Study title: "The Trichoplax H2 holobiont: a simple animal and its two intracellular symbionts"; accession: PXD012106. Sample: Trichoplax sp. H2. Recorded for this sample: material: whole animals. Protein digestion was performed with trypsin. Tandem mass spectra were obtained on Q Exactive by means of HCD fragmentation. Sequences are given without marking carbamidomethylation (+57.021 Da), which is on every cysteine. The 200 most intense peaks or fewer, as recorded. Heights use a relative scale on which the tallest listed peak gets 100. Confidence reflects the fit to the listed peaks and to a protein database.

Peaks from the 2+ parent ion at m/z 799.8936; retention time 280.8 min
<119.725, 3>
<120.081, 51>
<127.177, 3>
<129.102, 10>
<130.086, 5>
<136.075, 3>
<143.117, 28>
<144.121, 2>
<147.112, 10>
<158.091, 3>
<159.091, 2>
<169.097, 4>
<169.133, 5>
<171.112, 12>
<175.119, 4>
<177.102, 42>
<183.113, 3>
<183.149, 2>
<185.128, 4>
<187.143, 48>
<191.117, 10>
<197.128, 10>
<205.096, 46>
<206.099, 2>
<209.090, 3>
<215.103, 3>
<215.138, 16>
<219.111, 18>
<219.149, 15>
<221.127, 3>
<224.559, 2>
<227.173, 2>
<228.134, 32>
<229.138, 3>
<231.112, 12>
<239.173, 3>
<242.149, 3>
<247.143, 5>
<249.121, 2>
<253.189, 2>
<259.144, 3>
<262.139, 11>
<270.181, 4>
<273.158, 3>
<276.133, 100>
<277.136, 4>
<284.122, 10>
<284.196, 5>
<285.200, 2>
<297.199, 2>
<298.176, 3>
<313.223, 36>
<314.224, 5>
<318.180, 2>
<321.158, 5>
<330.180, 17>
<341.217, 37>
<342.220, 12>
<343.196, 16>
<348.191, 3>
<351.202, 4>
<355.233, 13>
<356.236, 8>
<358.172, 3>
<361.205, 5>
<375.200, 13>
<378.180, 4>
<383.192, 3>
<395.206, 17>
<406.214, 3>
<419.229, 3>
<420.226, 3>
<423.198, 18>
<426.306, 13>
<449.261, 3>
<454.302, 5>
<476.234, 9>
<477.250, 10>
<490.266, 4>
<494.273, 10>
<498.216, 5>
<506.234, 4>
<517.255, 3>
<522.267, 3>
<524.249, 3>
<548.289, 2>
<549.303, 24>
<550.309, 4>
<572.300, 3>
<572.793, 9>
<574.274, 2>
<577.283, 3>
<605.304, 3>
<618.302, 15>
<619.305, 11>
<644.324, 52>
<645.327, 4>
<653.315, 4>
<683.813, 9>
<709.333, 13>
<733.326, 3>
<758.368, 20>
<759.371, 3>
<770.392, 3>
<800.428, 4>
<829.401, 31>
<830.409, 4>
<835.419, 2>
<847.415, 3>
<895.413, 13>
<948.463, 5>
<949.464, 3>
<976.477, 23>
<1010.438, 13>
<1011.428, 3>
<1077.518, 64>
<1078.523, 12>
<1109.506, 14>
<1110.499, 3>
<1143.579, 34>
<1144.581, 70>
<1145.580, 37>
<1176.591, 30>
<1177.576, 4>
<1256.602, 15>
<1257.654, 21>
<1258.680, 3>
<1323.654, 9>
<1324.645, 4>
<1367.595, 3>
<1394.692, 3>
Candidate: GFAFVTFANPADVDK, firm, 99%
Modified residues: none
Elemental formula: C75H107N17O22
Calculated monoisotopic mass: 1597.7777 Da
Precursor error: -3.1 ppm
Share of listed intensity explained: 49%
From protein: RRM domain-containing protein (TRIADDRAFT_63876, B3RVS7)
Observed mass: 1597.773 Da
Fragment assignments:
| m/z | ion |
|---|---|
| 147.112 | y(1) |
| 262.139 | y(2) |
| 361.205 | y(3) |
| 476.234 | y(4) |
| 644.324 | y(6) |
| 758.368 | y(7) |
| 829.401 | y(8) |
| 976.477 | y(9) |
| 1077.518 | y(10) |
| 1176.591 | y(11) |
| 1323.654 | y(12) |
| 1394.692 | y(13) |
| 205.096 | b(2) |
| 276.133 | b(3) |
| 423.198 | b(4) |
| 522.267 | b(5) |
| 770.392 | b(7) |
| 129.102 | y(1)-H2O |
| 130.086 | y(1)-NH3 |
| 343.196 | y(3)-H2O |
| 605.304 | b(6)-H2O |
| 177.102 | a(2) |
| 395.206 | a(4) |
| 494.273 | a(5) |
| 169.097 | int(PA) |
| 191.117 | int(FA-CO) |
| 215.103 | int(DV) |
| 219.111 | int(FA) |
| 219.149 | int(FV-CO) |
| 221.127 | int(TF-CO) |
| 231.112 | int(TF-H2O) |
| 247.143 | int(FV) |
| 249.121 | int(TF) |
| 284.122 | int(PAD) |
| 318.180 | int(AFV) |
| 330.180 | int(FVT-H2O) |
| 348.191 | int(FVT) |
| 383.192 | int(PADV) |
| 419.229 | int(AFVT) |
| 498.216 | int(PADVD) |
| 120.081 | Imm-F |
| 206.099 | b(2) isotope |
| 277.136 | b(3) isotope |
| 645.327 | y(6) isotope |
| 759.371 | y(7) isotope |
| 830.409 | y(8) isotope |
| 1078.523 | y(10) isotope |